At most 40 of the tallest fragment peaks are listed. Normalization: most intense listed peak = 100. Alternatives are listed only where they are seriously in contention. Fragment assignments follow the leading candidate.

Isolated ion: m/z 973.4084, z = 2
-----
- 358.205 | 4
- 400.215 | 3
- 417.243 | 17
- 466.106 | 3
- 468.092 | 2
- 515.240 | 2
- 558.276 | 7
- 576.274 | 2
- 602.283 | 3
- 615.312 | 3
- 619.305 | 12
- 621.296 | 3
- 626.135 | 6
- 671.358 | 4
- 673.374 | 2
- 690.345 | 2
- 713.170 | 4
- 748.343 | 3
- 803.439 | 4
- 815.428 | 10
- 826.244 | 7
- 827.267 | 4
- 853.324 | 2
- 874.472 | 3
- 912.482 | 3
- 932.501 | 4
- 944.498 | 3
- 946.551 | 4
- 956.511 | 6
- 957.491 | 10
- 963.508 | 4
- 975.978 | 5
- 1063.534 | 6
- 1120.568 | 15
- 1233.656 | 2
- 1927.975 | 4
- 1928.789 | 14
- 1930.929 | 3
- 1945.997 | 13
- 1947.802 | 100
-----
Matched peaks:
y3 358.205
y6 615.312
y8 815.428
y10 1063.534
y11 1120.568
y12 1233.656
b3 466.106
b4 626.135
b5 713.170
b6 826.244
y9-H2O 944.498
ID: C[Cysteinyl]DQC[Carbamidomethyl]SLGTFSLDAANPK (85%)
Molecular formula: C78H124N22O30S3
Monoisotopic mass: 1944.8016 Da
Precursor error: +0.3 ppm
Backbone bonds with an ion: 8 of 16
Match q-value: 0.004
Stretches of unproven order: C1-Q3, T8-F9, S10-L11, D12-A14, N15-K17

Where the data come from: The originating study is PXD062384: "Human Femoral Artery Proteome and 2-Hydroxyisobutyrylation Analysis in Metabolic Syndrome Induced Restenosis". Source species: Homo sapiens. For digestion, trypsin was used. For these measurements the instrument was timsTOF Pro. Processing: isotope clusters collapsed and converted to charge 1; other peaks left as measured.